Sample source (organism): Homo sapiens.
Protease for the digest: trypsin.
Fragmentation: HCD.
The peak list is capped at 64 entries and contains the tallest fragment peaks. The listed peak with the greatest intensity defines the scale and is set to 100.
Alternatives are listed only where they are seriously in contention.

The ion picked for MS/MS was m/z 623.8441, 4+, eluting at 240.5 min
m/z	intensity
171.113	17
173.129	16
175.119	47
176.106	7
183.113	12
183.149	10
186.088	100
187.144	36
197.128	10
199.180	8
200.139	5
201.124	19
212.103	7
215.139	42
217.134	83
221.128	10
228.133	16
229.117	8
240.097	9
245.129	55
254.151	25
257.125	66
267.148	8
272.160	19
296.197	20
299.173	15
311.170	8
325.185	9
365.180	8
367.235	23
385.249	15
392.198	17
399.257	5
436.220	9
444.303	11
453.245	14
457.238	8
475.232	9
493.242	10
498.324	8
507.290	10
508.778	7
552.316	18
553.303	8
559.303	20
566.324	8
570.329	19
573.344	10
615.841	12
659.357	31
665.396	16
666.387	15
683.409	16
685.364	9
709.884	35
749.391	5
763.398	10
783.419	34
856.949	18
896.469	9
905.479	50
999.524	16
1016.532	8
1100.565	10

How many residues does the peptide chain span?
Residues: 23.

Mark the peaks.
mz,ion
171.113,int(AV)
173.129,int(VT-28)
175.119,y1
183.113,int(VT-18)
186.088,b2
187.144,int(TL-28)
197.128,int(TL-18)
201.124,int(VT)
215.139,int(TL)
217.134,int(PF-28)
240.097,b3-17
245.129,int(PF)
254.151,int(AVT-18)
257.125,b3
272.160,int(AVT)
299.173,int(QAV)
392.198,int(PFF)
444.303,y3
457.238,b5
493.242,int(PFFT)
508.778,y9(2+)
552.316,b6-18
553.303,b6-17
559.303,y10(2+)
570.329,b6
573.344,y4
615.841,y11(2+)
659.357,y12(2+)
665.396,b7-18
666.387,b7-17
683.409,b7
685.364,y5-17
709.884,y13(2+)
783.419,y14(2+)
856.949,y15(2+)
896.469,y16-18(2+)
905.479,y16(2+)
999.524,y9-17
1100.565,y10-17

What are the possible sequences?
GQAVTLLPFFTSLTGGSLEELRR
Certainty: 0.99